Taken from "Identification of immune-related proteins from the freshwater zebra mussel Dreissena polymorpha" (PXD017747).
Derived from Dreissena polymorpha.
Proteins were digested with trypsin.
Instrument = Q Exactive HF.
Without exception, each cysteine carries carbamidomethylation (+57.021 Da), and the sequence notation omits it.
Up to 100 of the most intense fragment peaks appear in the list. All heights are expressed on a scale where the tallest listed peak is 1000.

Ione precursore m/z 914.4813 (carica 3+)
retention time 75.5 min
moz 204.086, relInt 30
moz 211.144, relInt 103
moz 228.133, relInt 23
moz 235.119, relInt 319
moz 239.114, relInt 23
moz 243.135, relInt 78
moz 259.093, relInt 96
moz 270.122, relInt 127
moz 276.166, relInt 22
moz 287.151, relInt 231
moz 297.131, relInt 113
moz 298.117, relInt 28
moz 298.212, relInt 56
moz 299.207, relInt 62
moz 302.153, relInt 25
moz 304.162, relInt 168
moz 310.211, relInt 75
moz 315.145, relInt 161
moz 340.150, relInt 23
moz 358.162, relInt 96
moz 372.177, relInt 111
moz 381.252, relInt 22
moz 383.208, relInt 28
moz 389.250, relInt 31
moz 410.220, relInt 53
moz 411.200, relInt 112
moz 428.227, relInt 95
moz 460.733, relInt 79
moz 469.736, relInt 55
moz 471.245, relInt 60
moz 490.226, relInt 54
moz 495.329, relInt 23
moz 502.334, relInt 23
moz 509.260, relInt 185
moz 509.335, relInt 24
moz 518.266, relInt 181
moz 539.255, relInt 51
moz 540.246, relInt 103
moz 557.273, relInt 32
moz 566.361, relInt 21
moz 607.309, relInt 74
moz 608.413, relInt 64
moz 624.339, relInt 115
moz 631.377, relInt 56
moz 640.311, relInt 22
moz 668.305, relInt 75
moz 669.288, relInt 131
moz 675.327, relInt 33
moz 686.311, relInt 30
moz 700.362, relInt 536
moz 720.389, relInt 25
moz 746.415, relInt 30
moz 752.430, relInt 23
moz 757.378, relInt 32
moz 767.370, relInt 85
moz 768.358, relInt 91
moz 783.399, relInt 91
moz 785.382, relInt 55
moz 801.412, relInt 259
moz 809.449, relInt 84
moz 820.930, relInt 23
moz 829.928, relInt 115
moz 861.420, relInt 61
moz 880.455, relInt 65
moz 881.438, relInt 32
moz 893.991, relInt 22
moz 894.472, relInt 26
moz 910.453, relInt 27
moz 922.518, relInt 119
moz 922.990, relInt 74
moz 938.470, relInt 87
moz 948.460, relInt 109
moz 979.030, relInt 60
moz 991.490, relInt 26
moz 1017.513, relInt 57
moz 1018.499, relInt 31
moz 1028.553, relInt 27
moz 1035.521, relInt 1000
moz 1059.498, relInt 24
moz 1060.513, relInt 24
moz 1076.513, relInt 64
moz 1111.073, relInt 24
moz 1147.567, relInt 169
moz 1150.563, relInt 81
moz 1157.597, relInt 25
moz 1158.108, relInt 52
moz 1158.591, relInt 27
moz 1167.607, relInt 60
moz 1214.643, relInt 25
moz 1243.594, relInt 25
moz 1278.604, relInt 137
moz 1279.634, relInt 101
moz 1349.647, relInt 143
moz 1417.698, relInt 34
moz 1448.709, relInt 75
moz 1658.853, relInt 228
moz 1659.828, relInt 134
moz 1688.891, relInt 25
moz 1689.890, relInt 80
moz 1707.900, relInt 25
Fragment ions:
211.144 int(PL)
228.133 int(VAG)
235.119 int(PH)
239.114 int(HT)
243.135 int(IE)
259.093 int(EE)
287.151 a(2)
297.131 b(2)-H2O
298.117 b(2)-NH3
299.207 int(LGK)
302.153 y(5)²⁺
304.162 y(2)
310.211 int(PLV)
315.145 b(2)
340.150 int(EEV-H2O)
358.162 int(EEV)
372.177 int(IEE)
381.252 int(PLVA)
410.220 b(3)-H2O
411.200 b(3)-NH3
428.227 b(3)
460.733 y(8)-H2O²⁺
469.736 y(8)²⁺
471.245 int(IEEV)
490.226 y(4)
509.260 y(9)-H2O²⁺
518.266 y(9)²⁺
539.255 b(4)-H2O
540.246 b(4)-NH3
557.273 b(4)
668.305 b(5)-H2O
669.288 b(5)-NH3
675.327 y(13)²⁺
686.311 b(5)
700.362 y(6)
767.370 b(6)-H2O
768.358 b(6)-NH3
783.399 y(7)-H2O
785.382 b(6)
801.412 y(7)
820.930 y(16)-H2O²⁺
829.928 y(16)²⁺
880.455 b(7)-H2O
881.438 b(7)-NH3
938.470 y(8)
979.030 y(19)²⁺
1017.513 y(9)-H2O
1018.499 y(9)-NH3
1028.553 y(20)²⁺
1035.521 y(9)
1150.563 y(10)
1157.597 y(22)²⁺
1158.108 y(22)²⁺ M+1
1278.604 y(12)
1349.647 y(13)
1448.709 y(14)
1658.853 y(16)
1688.891 b(16)-H2O
1689.890 b(16)-NH3
Candidates, best first:
1. QWIEEVLGKPLVAGADPHTPLGEER (0.99)
Mods: none; Elemental formula: C123H193N33O38; Mass error: +1.3 ppm; Share of listed intensity explained: 76%; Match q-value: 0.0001; Taxon: Dreissena polymorpha; Observed mass: 2740.422 Da; Order taken from the database: Q1-W2, L7-K9, P10-L11, G14-A15, G22-E23, E24-R25